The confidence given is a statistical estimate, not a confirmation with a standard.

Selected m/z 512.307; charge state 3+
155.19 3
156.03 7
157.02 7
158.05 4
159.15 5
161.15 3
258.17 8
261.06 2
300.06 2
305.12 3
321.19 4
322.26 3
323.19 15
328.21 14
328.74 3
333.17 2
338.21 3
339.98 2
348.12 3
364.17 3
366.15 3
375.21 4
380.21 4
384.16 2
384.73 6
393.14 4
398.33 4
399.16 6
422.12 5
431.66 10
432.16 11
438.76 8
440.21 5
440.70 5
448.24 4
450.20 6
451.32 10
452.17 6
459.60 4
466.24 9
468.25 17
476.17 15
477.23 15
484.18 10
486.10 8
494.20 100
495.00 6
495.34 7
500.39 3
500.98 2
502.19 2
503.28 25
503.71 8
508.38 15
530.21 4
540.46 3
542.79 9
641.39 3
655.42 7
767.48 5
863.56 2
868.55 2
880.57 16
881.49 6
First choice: (tmtpro)-VFDTLFGK(tmtpro) (prob. 90%)
Mods: a TMTpro tag on the N-terminus and a TMTpro tag on K8 | Monoisotopic mass: 1533.9052 Da | Share of listed intensity explained: 18% | Cleavages seen: 4 of 7 | From protein: O-methyltransferase (KY5_6672c, A0A291QIR9) | Residues: 129-136 | Taxon: Streptomyces formicae | Measured neutral mass: 1533.899 Da
Interpreted peaks:
155.19 3 unassigned
156.03 7 unassigned
157.02 7 unassigned
158.05 4 unassigned
159.15 5 unassigned
161.15 3 unassigned
258.17 8 unassigned
261.06 2 unassigned
300.06 2 unassigned
305.12 3 unassigned
321.19 4 unassigned
322.26 3 unassigned
323.19 15 unassigned
328.21 14 y3^2
328.74 3 unassigned
333.17 2 unassigned
338.21 3 unassigned
339.98 2 unassigned
348.12 3 unassigned
364.17 3 unassigned
366.15 3 unassigned
375.21 4 unassigned
380.21 4 unassigned
384.16 2 unassigned
384.73 6 unassigned
393.14 4 unassigned
398.33 4 unassigned
399.16 6 unassigned
422.12 5 unassigned
431.66 10 b5-18^2
432.16 11 unassigned
438.76 8 unassigned
440.21 5 unassigned
440.70 5 unassigned
448.24 4 unassigned
450.20 6 unassigned
451.32 10 y1
452.17 6 unassigned
459.60 4 unassigned
466.24 9 unassigned
468.25 17 unassigned
476.17 15 unassigned
477.23 15 unassigned
484.18 10 unassigned
486.10 8 unassigned
494.20 100 unassigned
495.00 6 unassigned
495.34 7 unassigned
500.39 3 unassigned
500.98 2 unassigned
502.19 2 unassigned
503.28 25 unassigned
503.71 8 unassigned
508.38 15 y2
530.21 4 unassigned
540.46 3 unassigned
542.79 9 b7^2
641.39 3 unassigned
655.42 7 y3
767.48 5 b4
863.56 2 unassigned
868.55 2 unassigned
880.57 16 b5
881.49 6 b5 isotope

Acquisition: The sample material stems from Streptomyces formicae. The sample: material: whole-cell biomass; medium: SFM agar; time: 5 days growth. For digestion, trypsin was used. Instrument: Orbitrap Eclipse (fragmentation by CID). Expect fragment mass errors of up to 0.5 m/z.